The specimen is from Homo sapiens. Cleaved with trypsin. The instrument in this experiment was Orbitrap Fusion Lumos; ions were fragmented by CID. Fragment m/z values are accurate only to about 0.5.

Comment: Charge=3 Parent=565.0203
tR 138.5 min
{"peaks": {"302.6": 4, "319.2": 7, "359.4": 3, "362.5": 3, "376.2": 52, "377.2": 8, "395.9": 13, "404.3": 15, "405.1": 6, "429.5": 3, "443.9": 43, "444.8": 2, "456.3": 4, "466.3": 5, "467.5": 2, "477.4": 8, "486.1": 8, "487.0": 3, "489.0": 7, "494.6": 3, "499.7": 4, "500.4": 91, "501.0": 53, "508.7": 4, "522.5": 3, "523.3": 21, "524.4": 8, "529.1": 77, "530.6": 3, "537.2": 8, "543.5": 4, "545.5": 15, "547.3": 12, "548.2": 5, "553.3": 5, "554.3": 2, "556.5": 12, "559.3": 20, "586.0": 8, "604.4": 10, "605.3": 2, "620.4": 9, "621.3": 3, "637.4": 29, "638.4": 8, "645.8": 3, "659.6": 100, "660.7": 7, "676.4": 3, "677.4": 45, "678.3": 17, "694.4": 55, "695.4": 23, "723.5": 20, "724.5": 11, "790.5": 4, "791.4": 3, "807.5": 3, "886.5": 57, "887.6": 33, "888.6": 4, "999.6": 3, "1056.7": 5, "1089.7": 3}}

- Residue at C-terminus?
  Lysine, symbol K.

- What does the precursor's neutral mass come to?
  M = (m/z − 1.00728) × 3 = 1692.039 Da.

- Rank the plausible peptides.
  {"[+229.1629]-ILPGLYIGNFK[+229.1629]": "99%"}

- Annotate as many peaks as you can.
  376.2: y1 | 523.3: y2 | 637.4: y3 | 319.2: y3^2 | 694.4: y4 | 807.5: y5 | 404.3: y5^2 | 456.3: b2 | 553.3: b3 | 723.5: b5 | 886.5: b6 | 443.9: b6^2 | 999.6: b7 | 500.4: b7^2 | 1056.7: b8 | 529.1: b8^2 | 659.6: b10^2 | 620.4: y3-NH3 | 677.4: y4-NH3 | 790.5: y5-NH3 | 395.9: y5-NH3^2 | 559.3: parent-H2O^3 | 377.2: y1 M+1 | 524.4: y2 M+1 | 554.3: b3 M+1 | 621.3: y3-NH3 M+1 | 638.4: y3 M+1 | 678.3: y4-NH3 M+1 | 695.4: y4 M+1 | 724.5: b5 M+1 | 791.4: y5-NH3 M+1 | 887.6: b6 M+1

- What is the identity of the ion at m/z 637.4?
  m/z 637.4 is y3: the last 3 residues (NFK), charge 1+.